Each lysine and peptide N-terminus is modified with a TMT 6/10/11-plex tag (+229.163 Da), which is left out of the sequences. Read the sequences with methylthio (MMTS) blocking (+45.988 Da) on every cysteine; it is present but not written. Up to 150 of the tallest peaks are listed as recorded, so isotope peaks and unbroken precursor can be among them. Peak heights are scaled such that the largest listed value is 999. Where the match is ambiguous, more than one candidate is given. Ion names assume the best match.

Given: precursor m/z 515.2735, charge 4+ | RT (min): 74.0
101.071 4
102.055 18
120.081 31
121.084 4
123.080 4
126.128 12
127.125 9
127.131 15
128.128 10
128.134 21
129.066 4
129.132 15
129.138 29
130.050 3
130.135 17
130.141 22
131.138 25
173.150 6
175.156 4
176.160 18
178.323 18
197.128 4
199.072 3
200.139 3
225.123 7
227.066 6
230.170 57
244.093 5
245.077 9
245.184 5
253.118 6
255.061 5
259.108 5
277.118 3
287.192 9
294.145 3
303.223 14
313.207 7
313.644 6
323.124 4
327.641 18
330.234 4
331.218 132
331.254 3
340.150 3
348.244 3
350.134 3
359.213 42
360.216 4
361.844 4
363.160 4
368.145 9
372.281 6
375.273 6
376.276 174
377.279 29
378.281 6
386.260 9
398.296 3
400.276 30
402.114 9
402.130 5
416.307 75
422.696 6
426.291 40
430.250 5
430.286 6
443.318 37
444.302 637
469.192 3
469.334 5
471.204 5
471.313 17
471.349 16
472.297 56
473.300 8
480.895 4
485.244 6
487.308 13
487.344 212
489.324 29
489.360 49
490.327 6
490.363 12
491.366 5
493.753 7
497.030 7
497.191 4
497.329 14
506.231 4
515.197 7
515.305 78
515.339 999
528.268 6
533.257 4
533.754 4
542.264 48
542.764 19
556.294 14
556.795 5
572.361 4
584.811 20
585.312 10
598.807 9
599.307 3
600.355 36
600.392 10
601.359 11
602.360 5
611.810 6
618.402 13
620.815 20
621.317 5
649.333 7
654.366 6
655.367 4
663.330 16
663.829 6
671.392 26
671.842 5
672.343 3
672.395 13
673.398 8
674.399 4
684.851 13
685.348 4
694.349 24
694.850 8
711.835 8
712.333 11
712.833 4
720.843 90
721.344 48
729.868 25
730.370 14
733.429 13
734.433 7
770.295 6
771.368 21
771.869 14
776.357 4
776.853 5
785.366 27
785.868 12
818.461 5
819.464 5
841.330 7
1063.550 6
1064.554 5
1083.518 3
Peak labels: y1 +K (376.276), y2 +I (489.360), y2^2 (245.184), y3 +E (618.402), y4 +D (733.429), y8^2 (620.815), y9^2 +F (694.349), y10^2 +A (729.868), b1 +E (359.213), b2 +L (472.297), b3 +Q (600.355), b4 +A (671.392), b5 +F (818.461), y2-H2O (471.349), y3-H2O (600.392), y8-H2O^2 (611.810), b4-NH3 (654.366), a1 (331.218), a2 (444.302), a3 (572.361), int ED-H2O (227.066), int ED (245.077), Q immonium (101.071), E immonium (102.055), F immonium (120.081), intact tag (230.170), reporter (126.128), reporter (127.125), reporter (127.131), reporter (128.128), reporter (128.134), reporter (129.132), reporter (129.138), reporter (130.135), reporter (130.141), reporter (131.138), F immonium M+1 (121.084), b1 M+1 (360.216), y1 M+1 (377.279), y1 M+2 (378.281), b2 M+1 (473.300), y2 M+1 (490.363), y2 M+2 (491.366), b3 M+1 (601.359), b3 M+2 (602.360), y8^2 M+1 (621.317), b4-NH3 M+1 (655.367), b4 M+1 (672.395), b4 M+2 (673.398), b4 M+3 (674.399), y9^2 M+1 (694.850), y10^2 M+1 (730.370), y4 M+1 (734.433)
Sequence: ELQAFENIEDEIK and a sodium ion in place of a proton (+21.982 Da), position not fixed by the fragments, probability 90%

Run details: Sample source (organism): Mus musculus. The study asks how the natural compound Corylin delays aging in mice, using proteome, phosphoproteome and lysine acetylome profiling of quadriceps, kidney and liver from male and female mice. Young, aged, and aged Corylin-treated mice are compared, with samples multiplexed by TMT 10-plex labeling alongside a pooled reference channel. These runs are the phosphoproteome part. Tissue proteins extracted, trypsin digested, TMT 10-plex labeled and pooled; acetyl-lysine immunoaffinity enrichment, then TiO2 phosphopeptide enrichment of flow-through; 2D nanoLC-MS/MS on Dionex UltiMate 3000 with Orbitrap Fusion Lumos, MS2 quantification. Experimental condition: strain: C57BL/6J; material: quadriceps muscle; extract: TiO2 phosphopeptide enrichment (acetyl-lysine flow-through); sex: male; mixed groups: young, aged, aged + Corylin, pooled reference. Digestion: trypsin. Mass spectrometer: Orbitrap Fusion Lumos.